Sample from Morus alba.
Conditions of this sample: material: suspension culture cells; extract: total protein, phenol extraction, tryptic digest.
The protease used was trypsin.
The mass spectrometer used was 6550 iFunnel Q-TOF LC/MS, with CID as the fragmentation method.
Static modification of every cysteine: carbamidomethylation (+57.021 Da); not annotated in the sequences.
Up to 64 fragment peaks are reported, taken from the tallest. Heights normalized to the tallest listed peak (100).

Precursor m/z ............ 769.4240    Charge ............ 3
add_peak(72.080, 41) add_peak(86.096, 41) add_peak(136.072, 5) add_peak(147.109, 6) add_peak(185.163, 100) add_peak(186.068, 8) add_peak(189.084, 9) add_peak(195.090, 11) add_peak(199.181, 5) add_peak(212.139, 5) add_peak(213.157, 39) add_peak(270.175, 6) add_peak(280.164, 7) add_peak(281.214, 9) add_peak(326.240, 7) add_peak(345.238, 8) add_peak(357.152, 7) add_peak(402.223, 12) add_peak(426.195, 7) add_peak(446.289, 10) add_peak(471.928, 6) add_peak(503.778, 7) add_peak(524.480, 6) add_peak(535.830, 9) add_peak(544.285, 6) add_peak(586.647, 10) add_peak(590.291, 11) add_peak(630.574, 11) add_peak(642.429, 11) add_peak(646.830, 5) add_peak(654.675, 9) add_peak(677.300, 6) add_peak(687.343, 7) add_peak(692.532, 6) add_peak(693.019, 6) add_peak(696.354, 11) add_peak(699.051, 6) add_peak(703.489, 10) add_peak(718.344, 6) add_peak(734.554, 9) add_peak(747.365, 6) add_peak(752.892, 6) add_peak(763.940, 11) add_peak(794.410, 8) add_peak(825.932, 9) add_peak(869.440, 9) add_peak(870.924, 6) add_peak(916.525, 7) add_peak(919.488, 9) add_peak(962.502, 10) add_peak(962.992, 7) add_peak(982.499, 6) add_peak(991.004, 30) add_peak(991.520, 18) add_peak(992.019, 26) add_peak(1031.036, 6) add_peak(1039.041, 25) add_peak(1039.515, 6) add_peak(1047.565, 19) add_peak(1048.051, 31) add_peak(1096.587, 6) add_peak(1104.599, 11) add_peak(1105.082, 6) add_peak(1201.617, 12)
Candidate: VILGSVSNHVVNN[Deamidated]GLCPVTVVK (prob. 75%) / VILGSVSNHVVN[Deamidated]NGLCPVTVVK (prob. 20%)
These differ only in where the modification sits.
Peak identities (best match): 147.109 [y1], 446.289 [y4], 642.429 [y6], 544.285 [y10^2], 1201.617 [y11], 825.932 [y15^2], 869.440 [y16^2], 962.502 [y18^2], 991.004 [y19^2], 1047.565 [y20^2], 213.157 [b2], 326.240 [b3], 503.778 [b10^2], 696.354 [b14^2], 752.892 [b15^2], 1031.036 [b20^2], 982.499 [y19-17^2], 1039.041 [y20-17^2], 687.343 [b14-18^2], 185.163 [a2], 72.080 [immonium V], 86.096 [immonium L/I]